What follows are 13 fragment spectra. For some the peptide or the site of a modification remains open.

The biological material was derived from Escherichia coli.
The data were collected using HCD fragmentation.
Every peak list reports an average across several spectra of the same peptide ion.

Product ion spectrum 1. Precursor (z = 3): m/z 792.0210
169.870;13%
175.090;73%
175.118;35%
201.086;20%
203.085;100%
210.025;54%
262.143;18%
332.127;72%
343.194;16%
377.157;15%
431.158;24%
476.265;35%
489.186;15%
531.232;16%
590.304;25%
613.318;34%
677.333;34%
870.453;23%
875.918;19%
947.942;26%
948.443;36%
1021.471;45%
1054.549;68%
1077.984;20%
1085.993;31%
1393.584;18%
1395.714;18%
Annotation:
a2	175.09
y1	175.12
internal-AE	201.09
b2	203.09
b3	332.13
y4	476.27
y5	613.32
y8	870.45
y17(2+)	948.44
y10	1054.55
y19-NH3(2+)	1077.98
Match: MAEFGSC[+57.0215]HRN[+0.9840]EPSGSLHGLMR
Probability correct: 90%
Other possibilities: none in contention
Backbone bonds with an ion: 8 of 20

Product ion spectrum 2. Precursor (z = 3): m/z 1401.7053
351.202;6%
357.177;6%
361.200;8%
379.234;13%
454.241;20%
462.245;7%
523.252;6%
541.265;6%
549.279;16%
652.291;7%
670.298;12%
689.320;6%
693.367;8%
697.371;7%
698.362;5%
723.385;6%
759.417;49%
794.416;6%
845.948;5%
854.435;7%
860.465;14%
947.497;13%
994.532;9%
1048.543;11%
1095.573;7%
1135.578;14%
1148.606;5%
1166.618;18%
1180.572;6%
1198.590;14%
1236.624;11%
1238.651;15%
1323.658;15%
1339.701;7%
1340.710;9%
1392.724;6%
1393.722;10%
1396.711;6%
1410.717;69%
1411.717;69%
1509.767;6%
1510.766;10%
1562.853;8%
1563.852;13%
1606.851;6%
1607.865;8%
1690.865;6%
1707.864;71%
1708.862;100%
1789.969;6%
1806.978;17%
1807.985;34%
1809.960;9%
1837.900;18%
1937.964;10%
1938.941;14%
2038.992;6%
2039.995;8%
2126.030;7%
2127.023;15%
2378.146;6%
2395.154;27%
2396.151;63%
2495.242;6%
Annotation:
internal-PTAS	357.18
y2	361.20
y3	462.25
y4	549.28
y6	759.42
y16(2+)	854.44
y7	860.47
y8	947.50
y9	1048.54
y10	1135.58
y11	1236.62
y12	1323.66
b15	1509.77
b15+i	1510.77
y16	1707.86
y16+i	1708.86
y18	1937.96
y18+i	1938.94
y19	2038.99
y19+i	2040.00
y20	2126.03
y20+i	2127.02
y23-NH3	2378.15
y23	2395.15
y23+i	2396.15
Match: MLPN[+0.9840]N[+0.9840]KPAATTVTAPVTVPTASTTEPTVSSTSTSTPISTWR
Probability correct: 90%
Other possibilities: none in contention
Backbone bonds with an ion: 16 of 40

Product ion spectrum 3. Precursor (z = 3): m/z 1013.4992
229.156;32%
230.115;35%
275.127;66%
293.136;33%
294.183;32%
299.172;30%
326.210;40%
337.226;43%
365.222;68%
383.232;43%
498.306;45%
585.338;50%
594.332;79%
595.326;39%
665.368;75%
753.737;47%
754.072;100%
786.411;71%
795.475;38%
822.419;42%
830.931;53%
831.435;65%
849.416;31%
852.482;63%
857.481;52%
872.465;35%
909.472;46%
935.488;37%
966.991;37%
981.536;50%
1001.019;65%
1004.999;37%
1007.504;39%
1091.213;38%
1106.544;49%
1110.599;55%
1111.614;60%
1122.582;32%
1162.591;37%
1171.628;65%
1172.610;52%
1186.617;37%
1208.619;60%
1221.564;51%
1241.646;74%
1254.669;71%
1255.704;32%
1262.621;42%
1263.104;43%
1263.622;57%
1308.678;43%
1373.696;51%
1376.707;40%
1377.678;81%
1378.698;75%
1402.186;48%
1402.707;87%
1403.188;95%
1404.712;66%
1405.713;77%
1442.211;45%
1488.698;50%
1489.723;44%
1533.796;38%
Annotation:
y2-H2O	275.13
y2	293.14
b4	498.31
b5	585.34
b6-NH3	665.37
b7	795.48
b13-H2O(2+)	822.42
b13(2+)	831.44
b15(2+)	909.47
b16(2+)	966.99
b8	981.54
precursor-H2O(3+)	1007.50
y9	1106.54
b9	1110.60
b9+i	1111.61
b20-H2O(2+)	1171.63
y10	1221.56
b10	1241.65
y21-NH3(2+)	1262.62
y21-NH3(2+)+i	1263.10
y21-NH3(2+)+2i	1263.62
b23(2+)	1373.70
a11	1376.71
y12	1377.68
y12+i	1378.70
b11	1404.71
b11+i	1405.71
b24(2+)	1442.21
y13-H2O	1488.70
y13-H2O+i	1489.72
Match: LRDLSPLWEMYKQ[+0.9840]GVDLNSIEWAHH
Probability correct: 85%
Other possibilities: LRDLSPLWEMYKQGVDLN[+0.9840]SIEWAHH - 15%
The fragments leave the site open.
Backbone bonds with an ion: 12 of 24

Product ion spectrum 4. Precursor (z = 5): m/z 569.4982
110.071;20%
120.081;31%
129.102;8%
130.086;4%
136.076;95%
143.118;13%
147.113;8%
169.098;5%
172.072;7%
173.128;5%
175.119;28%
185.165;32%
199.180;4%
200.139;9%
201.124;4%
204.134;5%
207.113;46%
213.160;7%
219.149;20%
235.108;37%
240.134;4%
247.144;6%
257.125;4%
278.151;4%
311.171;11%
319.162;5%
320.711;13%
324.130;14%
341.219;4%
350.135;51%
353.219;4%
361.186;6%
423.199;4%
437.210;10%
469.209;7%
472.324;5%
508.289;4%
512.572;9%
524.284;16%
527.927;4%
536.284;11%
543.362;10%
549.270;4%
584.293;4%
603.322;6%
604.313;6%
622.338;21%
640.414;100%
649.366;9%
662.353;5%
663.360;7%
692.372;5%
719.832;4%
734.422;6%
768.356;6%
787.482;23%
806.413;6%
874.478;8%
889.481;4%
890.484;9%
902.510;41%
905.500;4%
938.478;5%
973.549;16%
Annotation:
immonium H	110.07
immonium Y	136.08
y1	175.12
a2	185.17
b2	213.16
internal-AAN	257.13
y5(2+)	311.17
internal-ADH	324.13
internal-VADH	423.20
internal-ADHL	437.21
a5	508.29
y4	524.28
b5	536.28
y5-H2O	603.32
y5-NH3	604.31
b6	649.37
y6	734.42
y8-CH4SO	874.48
y8	938.48
Match: LVADHLIAANLAGHDSHGIGM[+15.9949]IPSYVR
Probability correct: 90%
Other possibilities: none in contention
Backbone bonds with an ion: 8 of 26

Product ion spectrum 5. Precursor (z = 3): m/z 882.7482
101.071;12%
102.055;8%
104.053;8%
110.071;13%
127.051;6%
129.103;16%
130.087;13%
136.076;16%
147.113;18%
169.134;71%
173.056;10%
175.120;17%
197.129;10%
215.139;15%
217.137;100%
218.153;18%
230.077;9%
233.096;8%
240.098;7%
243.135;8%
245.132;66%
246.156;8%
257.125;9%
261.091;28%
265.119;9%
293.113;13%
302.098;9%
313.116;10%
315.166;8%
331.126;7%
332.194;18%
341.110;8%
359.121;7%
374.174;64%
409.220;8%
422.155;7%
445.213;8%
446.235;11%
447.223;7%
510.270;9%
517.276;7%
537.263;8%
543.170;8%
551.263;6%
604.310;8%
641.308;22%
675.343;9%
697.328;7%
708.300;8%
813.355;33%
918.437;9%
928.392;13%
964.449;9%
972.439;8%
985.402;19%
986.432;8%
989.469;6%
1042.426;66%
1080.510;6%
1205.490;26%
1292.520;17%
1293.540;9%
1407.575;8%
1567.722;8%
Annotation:
immonium Q	101.07
immonium M	104.05
immonium H	110.07
y1-H2O	129.10
y1-NH3	130.09
y1	147.11
a2	217.14
y2	218.15
b2	245.13
y3-NH3	315.17
y3	332.19
y4	446.24
y5	517.28
b9(2+)	551.26
y6	604.31
y7	675.34
y10	918.44
b8	964.45
y11-NH3	972.44
y11	989.47
Match: LMEIAQQQHAQQQTAGADASANNAK with a sodium ion in place of a proton (+21.982 Da); the site is not settled
Probability correct: 99%
Other possibilities: none in contention

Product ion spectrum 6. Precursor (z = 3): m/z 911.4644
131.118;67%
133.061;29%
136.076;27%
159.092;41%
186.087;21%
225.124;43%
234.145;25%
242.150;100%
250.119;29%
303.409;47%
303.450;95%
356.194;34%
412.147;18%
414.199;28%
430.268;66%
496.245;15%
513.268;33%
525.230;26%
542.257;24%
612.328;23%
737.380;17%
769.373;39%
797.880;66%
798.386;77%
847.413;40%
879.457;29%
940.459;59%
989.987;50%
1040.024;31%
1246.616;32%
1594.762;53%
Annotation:
immonium W	159.09
internal-NA	186.09
b2-NH3	225.12
y2	234.15
b2	242.15
b3	356.19
internal-NADL	414.20
y4	430.27
b5-NH3	525.23
b5	542.26
b7-NH3	737.38
y13(2+)	769.37
y14(2+)	797.88
y14(2+)+i	798.39
y15(2+)	847.41
y16(2+)	940.46
y17(2+)	989.99
y14	1594.76
Match: LQNADLVVWVGPEMEAFM[+15.9949]QKPVSK
Probability correct: 60%
Other possibilities: LQNADLVVWVGPEM[+15.9949]EAFMQKPVSK - 30%
The fragments leave the site open.

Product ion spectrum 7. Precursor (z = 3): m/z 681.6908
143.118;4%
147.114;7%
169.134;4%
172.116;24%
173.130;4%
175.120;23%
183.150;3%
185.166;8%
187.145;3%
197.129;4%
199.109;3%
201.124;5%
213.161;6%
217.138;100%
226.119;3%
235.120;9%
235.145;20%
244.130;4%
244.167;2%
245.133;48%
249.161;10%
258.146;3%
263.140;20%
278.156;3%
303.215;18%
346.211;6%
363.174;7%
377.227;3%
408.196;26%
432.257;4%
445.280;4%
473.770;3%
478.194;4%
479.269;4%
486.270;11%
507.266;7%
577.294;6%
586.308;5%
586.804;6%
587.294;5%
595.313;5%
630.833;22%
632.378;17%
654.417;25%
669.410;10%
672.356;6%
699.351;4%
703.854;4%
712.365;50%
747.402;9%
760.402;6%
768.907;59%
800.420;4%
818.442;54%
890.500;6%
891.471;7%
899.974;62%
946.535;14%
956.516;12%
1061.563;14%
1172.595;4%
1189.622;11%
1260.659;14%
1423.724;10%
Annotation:
internal-SL-CO	173.13
y1	175.12
internal-VI-CO	185.17
internal-SL	201.12
internal-VI	213.16
a2	217.14
internal-YV-CO	235.15
internal-DK	244.13
b2	245.13
internal-EK	258.15
internal-YV	263.14
y2	303.22
internal-YAQ	363.17
b3	408.20
y3	432.26
y8(2+)	473.77
internal-YAQD	478.19
a4	479.27
b4	507.27
y10-H2O(2+)	586.31
y10-NH3(2+)	586.80
y10(2+)	595.31
y11(2+)	630.83
y5	632.38
y12-NH3(2+)	703.85
y12(2+)	712.37
y6	747.40
y13(2+)	768.91
y7	818.44
y15(2+)	899.97
y8	946.54
y16(2+)	956.52
y9	1061.56
y10-NH3	1172.60
y10	1189.62
y11	1260.66
y12	1423.72
Match: MLYVIYAQDKADSLEKR
Probability correct: 99%
Other possibilities: none in contention
Backbone bonds with an ion: 15 of 16

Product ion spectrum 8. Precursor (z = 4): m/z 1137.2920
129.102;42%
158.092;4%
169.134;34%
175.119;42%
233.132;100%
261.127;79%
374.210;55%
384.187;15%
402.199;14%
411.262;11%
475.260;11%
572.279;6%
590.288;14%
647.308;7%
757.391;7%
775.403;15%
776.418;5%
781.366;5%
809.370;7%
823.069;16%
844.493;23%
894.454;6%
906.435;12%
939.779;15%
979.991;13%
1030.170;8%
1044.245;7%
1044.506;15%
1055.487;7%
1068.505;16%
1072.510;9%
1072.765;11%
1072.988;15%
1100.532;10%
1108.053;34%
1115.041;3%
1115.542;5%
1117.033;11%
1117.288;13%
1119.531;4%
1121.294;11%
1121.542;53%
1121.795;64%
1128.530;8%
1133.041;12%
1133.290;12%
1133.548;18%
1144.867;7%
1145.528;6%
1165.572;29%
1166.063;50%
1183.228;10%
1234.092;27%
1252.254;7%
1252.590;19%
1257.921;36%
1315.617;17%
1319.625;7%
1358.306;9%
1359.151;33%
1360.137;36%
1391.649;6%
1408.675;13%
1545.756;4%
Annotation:
y1-NH3	158.09
y1	175.12
a2	233.13
b2	261.13
b3	374.21
internal-TDGK	402.20
b4-CH4SO	411.26
b4	475.26
b5-H2O	572.28
b5	590.29
b6	647.31
b7-H2O	757.39
b7	775.40
b7+i	776.42
b15(2+)	809.37
y21(3+)	823.07
y7	844.49
y15(2+)	894.45
y23(3+)	906.44
y17(2+)	979.99
y39(4+)	1100.53
y19(2+)	1108.05
precursor-CH4SO(4+)	1121.29
precursor-CH4SO(4+)+i	1121.54
precursor-CH4SO(4+)+2i	1121.80
precursor-NH3(4+)	1133.04
precursor-NH3(4+)+i	1133.29
precursor-NH3(4+)+2i	1133.55
y30(3+)	1144.87
y20(2+)	1165.57
y20(2+)+i	1166.06
y21(2+)	1234.09
y33(3+)	1257.92
y22(2+)	1315.62
y35(3+)	1319.63
y23(2+)	1359.15
y37(3+)	1391.65
y24(2+)	1408.68
Match: M[+15.9949]ILTDGKPEIDDDTGLVSYHDQQGNAMQINRDDVSQIIER
Probability correct: 90%
Other possibilities: none in contention
Backbone bonds with an ion: 19 of 39

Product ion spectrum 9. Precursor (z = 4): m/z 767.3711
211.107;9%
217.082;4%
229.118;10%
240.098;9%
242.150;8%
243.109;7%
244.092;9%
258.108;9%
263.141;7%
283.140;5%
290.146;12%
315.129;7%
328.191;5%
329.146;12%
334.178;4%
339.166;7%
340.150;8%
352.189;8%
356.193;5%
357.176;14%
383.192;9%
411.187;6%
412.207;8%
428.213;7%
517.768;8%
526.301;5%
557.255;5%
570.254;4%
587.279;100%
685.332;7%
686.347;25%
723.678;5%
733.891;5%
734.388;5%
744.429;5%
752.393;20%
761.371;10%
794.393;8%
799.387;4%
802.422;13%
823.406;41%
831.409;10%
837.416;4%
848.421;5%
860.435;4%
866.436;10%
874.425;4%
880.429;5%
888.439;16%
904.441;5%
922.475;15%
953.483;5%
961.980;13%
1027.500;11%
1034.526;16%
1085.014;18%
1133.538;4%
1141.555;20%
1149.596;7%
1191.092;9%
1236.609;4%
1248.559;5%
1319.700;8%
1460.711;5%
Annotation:
b2-H2O	211.11
b2	229.12
internal-EQ-H2O	240.10
internal-EQ	258.11
y2	290.15
internal-VLD	328.19
internal-AEQ	329.15
internal-EQV-H2O	339.17
b3-H2O	340.15
internal-EQV	357.18
b4-H2O	411.19
y7(2+)	412.21
internal-AEQV	428.21
y5-NH3	570.25
y5	587.28
y18(3+)	685.33
y6	686.35
y19(3+)	723.68
y13(2+)	733.89
y13(2+)+i	734.39
y20(3+)	761.37
y14(2+)	802.42
y7	823.41
y16(2+)	888.44
y8	922.48
y17(2+)	961.98
y18(2+)	1027.50
y19(2+)	1085.01
y20(2+)	1141.56
y10	1149.60
y12	1319.70
Match: LN[+0.9840]EAEQVLDMFGDHFGLNIVHVPAEDR
Probability correct: 80%
Other possibilities: LNEAEQ[+0.9840]VLDMFGDHFGLNIVHVPAEDR - 20%
The fragments leave the site open.

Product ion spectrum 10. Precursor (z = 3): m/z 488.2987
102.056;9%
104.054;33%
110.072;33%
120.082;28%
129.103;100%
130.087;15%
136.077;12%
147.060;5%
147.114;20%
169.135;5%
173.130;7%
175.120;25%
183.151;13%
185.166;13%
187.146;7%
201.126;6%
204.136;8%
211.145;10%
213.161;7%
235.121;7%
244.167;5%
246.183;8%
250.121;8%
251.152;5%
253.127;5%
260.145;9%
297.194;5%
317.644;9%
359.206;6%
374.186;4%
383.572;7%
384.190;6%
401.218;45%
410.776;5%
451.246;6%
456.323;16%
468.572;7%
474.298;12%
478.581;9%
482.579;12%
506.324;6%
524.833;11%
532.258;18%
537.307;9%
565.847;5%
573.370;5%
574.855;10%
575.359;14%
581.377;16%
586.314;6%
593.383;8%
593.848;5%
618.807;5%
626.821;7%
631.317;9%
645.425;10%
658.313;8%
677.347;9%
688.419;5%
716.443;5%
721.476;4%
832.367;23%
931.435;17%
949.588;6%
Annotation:
immonium E	102.06
immonium M	104.05
immonium H	110.07
y1-H2O	129.10
y1-NH3	130.09
y1	147.11
y2	246.18
y5(2+)	297.19
y7(2+)	410.78
y4	456.32
y9(2+)	524.83
y10(2+)	581.38
y5	593.38
y11(2+)	645.43
y6	721.48
y8	949.59
Match: [+42.0106]-MKIVEVKHPLVK
Probability correct: 99%
Other possibilities: none in contention
Backbone bonds with an ion: 10 of 11

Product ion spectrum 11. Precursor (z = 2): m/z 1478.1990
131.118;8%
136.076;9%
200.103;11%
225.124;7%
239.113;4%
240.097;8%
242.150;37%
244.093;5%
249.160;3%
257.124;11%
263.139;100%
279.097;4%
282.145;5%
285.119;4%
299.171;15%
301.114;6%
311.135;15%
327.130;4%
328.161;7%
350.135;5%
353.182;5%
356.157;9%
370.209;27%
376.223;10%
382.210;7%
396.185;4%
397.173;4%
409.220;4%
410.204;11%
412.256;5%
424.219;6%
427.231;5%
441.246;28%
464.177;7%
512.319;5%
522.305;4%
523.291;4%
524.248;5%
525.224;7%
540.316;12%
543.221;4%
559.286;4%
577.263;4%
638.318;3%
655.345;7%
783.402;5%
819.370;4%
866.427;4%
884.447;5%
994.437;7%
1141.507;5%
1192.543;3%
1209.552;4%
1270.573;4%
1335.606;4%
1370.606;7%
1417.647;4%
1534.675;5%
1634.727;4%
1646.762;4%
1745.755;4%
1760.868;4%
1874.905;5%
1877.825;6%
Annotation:
immonium Y	136.08
internal-QA	200.10
b2-NH3	225.12
b2	242.15
internal-DQ	244.09
internal-QQ	257.12
y2	263.14
internal-DY	279.10
internal-QAV	299.17
internal-NAD	301.11
internal-QQA	328.16
internal-ADY	350.14
b3-NH3	353.18
b3	370.21
y3	376.22
b4-NH3	424.22
internal-QQAV	427.23
b4	441.25
internal-NADY	464.18
a5	512.32
b5-H2O	522.31
b5-NH3	523.29
b5	540.32
b6-NH3	638.32
b6	655.35
b7	783.40
b8	884.45
b15	1760.87
b16	1874.91
Match: LQQAVDQTYTQFHSLNGGQNADYIPF
Probability correct: 90%
Other possibilities: none in contention
Backbone bonds with an ion: 11 of 25

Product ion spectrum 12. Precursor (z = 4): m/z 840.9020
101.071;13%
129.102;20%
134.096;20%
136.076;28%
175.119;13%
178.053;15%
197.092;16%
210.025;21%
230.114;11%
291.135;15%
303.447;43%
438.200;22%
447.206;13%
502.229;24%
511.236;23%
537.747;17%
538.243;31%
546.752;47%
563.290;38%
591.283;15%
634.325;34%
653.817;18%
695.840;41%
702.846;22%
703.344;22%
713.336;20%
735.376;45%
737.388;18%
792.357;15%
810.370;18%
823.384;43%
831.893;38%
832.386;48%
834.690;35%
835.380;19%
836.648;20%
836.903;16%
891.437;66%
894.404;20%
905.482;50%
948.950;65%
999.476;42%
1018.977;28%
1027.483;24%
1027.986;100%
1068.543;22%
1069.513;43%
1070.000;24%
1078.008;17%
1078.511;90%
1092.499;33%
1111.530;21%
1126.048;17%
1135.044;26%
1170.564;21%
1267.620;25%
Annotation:
immonium Q	101.07
y1-H2O	129.10
immonium Y	136.08
internal-TQ	230.11
b8-H2O(2+)	438.20
b8(2+)	447.21
b9-H2O(2+)	502.23
b9(2+)	511.24
b10-H2O(2+)	537.75
b10-NH3(2+)	538.24
b10(2+)	546.75
y5-H2O	563.29
b5	591.28
y12(2+)	634.33
b12(2+)	653.82
y6	737.39
b7	792.36
b16-H2O(2+)	831.89
b16-NH3(2+)	832.39
precursor-NH3(4+)	836.65
precursor-NH3(4+)+i	836.90
y18(2+)	891.44
y19(2+)	948.95
y20(2+)	999.48
y21-H2O(2+)	1018.98
y21(2+)	1027.99
y22-H2O(2+)	1069.51
y22-NH3(2+)	1070.00
y22(2+)	1078.51
b10	1092.50
y10	1111.53
y23-H2O(2+)	1126.05
y23(2+)	1135.04
y24(2+)	1170.56
y12	1267.62
Match: M[+15.9949]KDLSSNTQALTGTN[+0.9840]TGGAIDGVSATDRSPYSK
Probability correct: 90%
Other possibilities: none in contention
Backbone bonds with an ion: 13 of 32

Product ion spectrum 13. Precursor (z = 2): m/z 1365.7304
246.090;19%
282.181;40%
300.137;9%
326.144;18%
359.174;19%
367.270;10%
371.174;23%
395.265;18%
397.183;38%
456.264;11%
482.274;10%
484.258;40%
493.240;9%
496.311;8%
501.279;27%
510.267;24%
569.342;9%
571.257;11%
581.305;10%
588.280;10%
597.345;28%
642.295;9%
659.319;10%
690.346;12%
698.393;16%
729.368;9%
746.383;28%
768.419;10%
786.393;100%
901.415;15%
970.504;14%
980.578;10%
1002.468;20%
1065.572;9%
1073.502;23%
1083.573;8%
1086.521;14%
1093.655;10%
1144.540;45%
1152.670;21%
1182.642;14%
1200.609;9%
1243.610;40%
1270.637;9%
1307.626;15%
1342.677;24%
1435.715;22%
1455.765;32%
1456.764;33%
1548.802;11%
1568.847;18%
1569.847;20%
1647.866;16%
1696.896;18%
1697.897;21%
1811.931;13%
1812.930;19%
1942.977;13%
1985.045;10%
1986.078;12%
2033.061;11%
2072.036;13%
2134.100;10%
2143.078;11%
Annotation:
internal-PAL	282.18
b3	300.14
internal-PNN	326.14
b4	371.17
internal-PALL	395.27
internal-PNNA	397.18
a5	456.26
b5	484.26
internal-PALLT	496.31
internal-PNNAI	510.27
a6	569.34
internal-PNNAIA	581.31
b6	597.35
b7	698.39
y7	746.38
b10	970.50
b11-H2O	1065.57
b11	1083.57
b12	1182.64
y12	1307.63
y13	1435.72
y14	1548.80
y15	1647.87
b19	1985.05
b19+i	1986.08
y19	2033.06
y20	2134.10
Match: MAPALLTGNTIVIKPSEFTPNNAIAF
Probability correct: 90%
Other possibilities: none in contention
Backbone bonds with an ion: 11 of 25